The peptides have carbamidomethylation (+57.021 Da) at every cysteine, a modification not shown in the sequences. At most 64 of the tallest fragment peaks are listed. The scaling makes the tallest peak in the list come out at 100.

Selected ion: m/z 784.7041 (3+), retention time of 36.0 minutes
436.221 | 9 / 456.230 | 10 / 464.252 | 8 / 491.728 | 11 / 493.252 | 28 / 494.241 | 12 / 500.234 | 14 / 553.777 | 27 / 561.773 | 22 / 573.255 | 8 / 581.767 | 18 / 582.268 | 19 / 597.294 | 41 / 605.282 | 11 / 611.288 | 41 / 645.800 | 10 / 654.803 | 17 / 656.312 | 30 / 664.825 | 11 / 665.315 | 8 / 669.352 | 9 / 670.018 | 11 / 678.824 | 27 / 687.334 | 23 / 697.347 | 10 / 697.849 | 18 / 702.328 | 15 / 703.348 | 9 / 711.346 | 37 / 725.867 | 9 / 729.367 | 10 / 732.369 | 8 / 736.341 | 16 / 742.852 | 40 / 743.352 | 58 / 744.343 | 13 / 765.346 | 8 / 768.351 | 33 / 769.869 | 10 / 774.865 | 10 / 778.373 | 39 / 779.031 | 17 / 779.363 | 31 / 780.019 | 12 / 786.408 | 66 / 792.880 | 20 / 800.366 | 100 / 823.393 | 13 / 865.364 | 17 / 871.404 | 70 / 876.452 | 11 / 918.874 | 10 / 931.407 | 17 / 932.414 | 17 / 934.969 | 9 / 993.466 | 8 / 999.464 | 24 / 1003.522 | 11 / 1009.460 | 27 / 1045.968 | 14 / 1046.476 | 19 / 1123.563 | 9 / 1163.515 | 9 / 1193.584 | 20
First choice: ARDTYEEKIDSIYYDLDSR [0.99]
PTMs: none
Explained intensity: 33%
Bond coverage: 9 of 18
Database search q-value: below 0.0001
Measured neutral mass: 2351.090 Da
Residues whose order the peaks leave open: A1-E7, D15-D17, S18-R19
Fragment matches: 605.282 y5, 768.351 y6, 931.407 y7, 865.364 b7, 993.466 b8, 553.777 b9^2, 611.288 b10^2, 654.803 b11^2, 711.346 b12^2, 792.880 b13^2, 1045.968 b17^2, 800.366 y13-NH3^2, 645.800 b11-H2O^2, 779.031 precursor-NH3^3, 779.363 precursor-NH3^3+i, 932.414 y7+i, 1046.476 b17^2+i

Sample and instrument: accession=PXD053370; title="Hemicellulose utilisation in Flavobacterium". Source organism: Flavobacterium sp. F52. Experimental condition: strain: DSM2064 (UW101); material: whole cells; medium: minimal A medium with glucose. Digestion: trypsin. Measurements were performed with Orbitrap Fusion as the instrument.